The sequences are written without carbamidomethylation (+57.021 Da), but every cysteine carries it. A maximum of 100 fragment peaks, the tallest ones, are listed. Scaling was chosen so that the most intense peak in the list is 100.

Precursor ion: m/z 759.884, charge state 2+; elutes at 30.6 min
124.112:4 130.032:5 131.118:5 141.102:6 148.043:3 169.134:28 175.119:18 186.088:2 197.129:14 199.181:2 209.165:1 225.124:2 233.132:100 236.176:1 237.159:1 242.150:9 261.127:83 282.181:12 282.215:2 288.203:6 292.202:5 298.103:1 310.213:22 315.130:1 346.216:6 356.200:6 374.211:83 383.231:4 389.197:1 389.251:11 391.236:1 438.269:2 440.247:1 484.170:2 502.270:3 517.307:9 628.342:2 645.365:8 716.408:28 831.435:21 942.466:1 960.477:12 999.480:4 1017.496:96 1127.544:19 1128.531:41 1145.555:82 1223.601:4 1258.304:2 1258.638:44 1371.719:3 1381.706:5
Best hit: M[Oxidation]LIQGEDAQQTIR
Estimated probability: 99%
Formula: C62H107N19O23S; Backbone bonds with an ion: 12 of 12; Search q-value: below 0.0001; Order taken from the database: none
Fragment ions:
| m/z | ion |
|---|---|
| 175.119 | y1 |
| 186.088 | internal-QG |
| 197.129 | b2-CH4SO |
| 233.132 | a2 |
| 242.150 | internal-IQ |
| 261.127 | b2 |
| 288.203 | y2 |
| 310.213 | b3-CH4SO |
| 315.130 | internal-QGE |
| 346.216 | a3 |
| 356.200 | b3-H2O |
| 374.211 | b3 |
| 389.251 | y3 |
| 438.269 | b4-CH4SO |
| 502.270 | b4 |
| 517.307 | y4 |
| 628.342 | y5-NH3 |
| 645.365 | y5 |
| 716.408 | y6 |
| 831.435 | y7 |
| 942.466 | y8-H2O |
| 960.477 | y8 |
| 999.480 | y9-H2O |
| 1017.496 | y9 |
| 1127.544 | y10-H2O |
| 1128.531 | y10-NH3 |
| 1145.555 | y10 |
| 1258.638 | y11 |
| 1371.719 | y12 |

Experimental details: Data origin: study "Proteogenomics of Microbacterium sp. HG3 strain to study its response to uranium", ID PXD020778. The sample analysed here came from Microbacterium sp. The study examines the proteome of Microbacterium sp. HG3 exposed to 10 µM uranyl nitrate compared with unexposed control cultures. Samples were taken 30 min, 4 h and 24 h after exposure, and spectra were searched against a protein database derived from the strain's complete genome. The sample: strain: HG3. Digest: trypsin. Instrument = Q Exactive HF.